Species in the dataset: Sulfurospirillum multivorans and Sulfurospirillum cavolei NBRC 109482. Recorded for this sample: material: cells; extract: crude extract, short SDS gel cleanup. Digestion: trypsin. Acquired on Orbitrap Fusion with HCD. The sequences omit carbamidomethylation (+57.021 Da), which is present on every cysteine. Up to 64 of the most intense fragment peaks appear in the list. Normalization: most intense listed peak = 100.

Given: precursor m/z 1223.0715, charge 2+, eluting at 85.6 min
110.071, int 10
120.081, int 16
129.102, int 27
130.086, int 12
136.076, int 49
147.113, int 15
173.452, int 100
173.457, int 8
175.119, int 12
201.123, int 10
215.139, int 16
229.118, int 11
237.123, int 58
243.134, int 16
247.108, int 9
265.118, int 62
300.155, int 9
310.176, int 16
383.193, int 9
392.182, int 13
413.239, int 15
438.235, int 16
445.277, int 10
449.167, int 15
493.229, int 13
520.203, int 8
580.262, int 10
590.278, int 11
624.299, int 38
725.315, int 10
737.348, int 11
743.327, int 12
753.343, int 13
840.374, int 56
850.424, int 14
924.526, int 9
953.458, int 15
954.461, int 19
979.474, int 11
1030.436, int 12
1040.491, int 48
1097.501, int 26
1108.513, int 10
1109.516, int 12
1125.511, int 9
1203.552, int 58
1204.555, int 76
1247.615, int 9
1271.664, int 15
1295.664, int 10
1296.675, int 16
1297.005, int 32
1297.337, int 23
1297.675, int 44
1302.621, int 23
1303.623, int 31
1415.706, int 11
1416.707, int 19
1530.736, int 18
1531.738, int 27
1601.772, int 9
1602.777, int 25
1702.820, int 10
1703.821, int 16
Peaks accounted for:
147.113	y1
310.176	y2
438.235	y3
624.299	y5
753.343	y6
840.374	y7
953.458	y8
1040.491	y9
1203.552	y10
1302.621	y11
1415.706	y12
1530.736	y13
1601.772	y14
1702.820	y15
265.118	b2
493.229	b4
580.262	b5
743.327	b6
1030.436	b9
129.102	y1-H2O
130.086	y1-NH3
247.108	b2-H2O
725.315	b6-H2O
1125.511	b10-H2O
237.123	a2
201.123	internal-SI
229.118	internal-LD
300.155	internal-ADL
392.182	internal-YLD
136.076	immonium Y
1204.555	y10 13C
1303.623	y11 13C
1531.738	y13 13C
1703.821	y15 13C
Ranked matches:
1. TYLDSYTADLVYSISEGEQYK - 99%
Elemental formula: C110H161N23O40
Theoretical neutral mass: 2444.1271 Da
Precursor error: +0.5 ppm
Matched intensity: 60%
Cleavages seen: 17 of 20
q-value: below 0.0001
From protein: Outer membrane protein assembly factor BamA (SMUL_0310, A0AA86E1C2)